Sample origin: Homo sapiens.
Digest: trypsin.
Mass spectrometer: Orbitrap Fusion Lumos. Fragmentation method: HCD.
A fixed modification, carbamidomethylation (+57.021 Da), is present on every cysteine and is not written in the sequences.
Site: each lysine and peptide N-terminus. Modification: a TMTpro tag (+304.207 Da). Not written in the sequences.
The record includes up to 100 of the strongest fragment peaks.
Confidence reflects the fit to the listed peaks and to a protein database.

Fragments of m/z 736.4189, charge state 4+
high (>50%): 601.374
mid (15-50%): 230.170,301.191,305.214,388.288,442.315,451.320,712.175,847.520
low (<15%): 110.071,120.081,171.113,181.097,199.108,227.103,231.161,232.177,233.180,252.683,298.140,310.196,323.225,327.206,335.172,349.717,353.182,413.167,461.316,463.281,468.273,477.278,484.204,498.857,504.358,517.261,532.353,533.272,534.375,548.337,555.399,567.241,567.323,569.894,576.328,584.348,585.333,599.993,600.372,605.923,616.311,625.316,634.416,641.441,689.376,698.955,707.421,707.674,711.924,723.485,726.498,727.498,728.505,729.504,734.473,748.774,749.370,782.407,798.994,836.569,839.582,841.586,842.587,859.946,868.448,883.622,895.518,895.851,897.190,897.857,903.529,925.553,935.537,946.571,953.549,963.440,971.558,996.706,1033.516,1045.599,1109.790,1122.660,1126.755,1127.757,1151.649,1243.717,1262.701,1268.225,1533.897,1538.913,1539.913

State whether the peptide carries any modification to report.
Yes, the peptide carries phosphorylation on S3.

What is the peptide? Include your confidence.
* RAS(+79.97)PPGTPTPEADATLLKK | 99%

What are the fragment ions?
171.113 → internal-TP-CO
181.097 → internal-TP-H2O
199.108 → internal-TP
227.103 → internal-PE
231.161 → b(1)^2+
298.140 → internal-PEA
301.191 → b(3)-H3PO4^2+
305.214 → whole tag
349.717 → b(4)-H3PO4^2+
353.182 → internal-PPGT
413.167 → internal-PEAD
442.315 → y(2)^2+
451.320 → y(1)
461.316 → b(1)
477.278 → b(7)-H3PO4^2+
484.204 → internal-PEADA
498.857 → y(3)^2+
504.358 → a(2)
517.261 → b(7)-H2O^2+
532.353 → b(2)
555.399 → y(4)^2+
576.328 → b(9)-H3PO4^2+
601.374 → b(3)-H3PO4
605.923 → y(5)^2+
616.311 → b(9)-H2O^2+
625.316 → b(9)^2+
641.441 → y(6)^2+
689.376 → b(11)-H3PO4^2+
698.955 → y(7)^2+
711.924 → precursor-H3PO4^4+
712.175 → precursor-H3PO4^4+ iso1
734.473 → y(8)^2+
748.774 → y(16)^3+
782.407 → b(13)-H3PO4^2+
798.994 → y(9)^2+
847.520 → y(10)^2+
868.448 → b(15)-H3PO4^2+
883.622 → y(2)
946.571 → y(12)^2+
953.549 → b(7)-H3PO4
996.706 → y(3)
1033.516 → b(7)-H2O
1109.790 → y(4)
1122.660 → y(16)^2+
1151.649 → b(9)-H3PO4